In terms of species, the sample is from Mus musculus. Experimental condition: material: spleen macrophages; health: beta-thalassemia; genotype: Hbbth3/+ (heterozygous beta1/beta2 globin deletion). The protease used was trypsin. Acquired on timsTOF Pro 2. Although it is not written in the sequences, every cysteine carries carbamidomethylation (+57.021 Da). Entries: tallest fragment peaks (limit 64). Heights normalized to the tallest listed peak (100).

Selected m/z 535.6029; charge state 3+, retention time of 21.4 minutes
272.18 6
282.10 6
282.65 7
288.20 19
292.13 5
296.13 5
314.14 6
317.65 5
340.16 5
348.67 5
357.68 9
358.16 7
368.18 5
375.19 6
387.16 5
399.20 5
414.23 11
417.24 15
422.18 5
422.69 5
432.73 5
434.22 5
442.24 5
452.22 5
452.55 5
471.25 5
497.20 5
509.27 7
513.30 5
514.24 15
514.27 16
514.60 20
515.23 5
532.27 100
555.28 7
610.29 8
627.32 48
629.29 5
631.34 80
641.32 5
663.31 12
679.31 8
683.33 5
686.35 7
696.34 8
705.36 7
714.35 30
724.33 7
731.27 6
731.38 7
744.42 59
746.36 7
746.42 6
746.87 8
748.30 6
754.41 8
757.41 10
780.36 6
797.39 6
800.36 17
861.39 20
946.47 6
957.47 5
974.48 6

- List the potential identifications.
  LNRQDSM(+15.99)LVDELR
Posterior probability: 0.99
Other candidates: nothing close

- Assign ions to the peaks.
  y2 288.20
b6-H2O++ 348.67
b6++ 357.68
internal DEL 358.16
y3 417.24
b7-NH3++ 422.69
internal NRQD 514.24
prec-CH4SO+++ 514.27
y4 532.27
b5-NH3 610.29
b5 627.32
y5 631.34
a6 686.35
b6-H2O 696.34
b6 714.35
y6 744.42
y12++ 746.36
b7-CH4SO 797.39
b7 861.39

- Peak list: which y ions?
  y2, y3, y4, y5, y6 and y12.

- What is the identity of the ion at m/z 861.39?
  It is b7 at m/z 861.39: the first 7 residues (LNRQDSM), charge 1+.

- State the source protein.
  Eosinophil peroxidase (Epx, P49290), residues 530 to 542.

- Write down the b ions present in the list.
  b5, b6 and b7.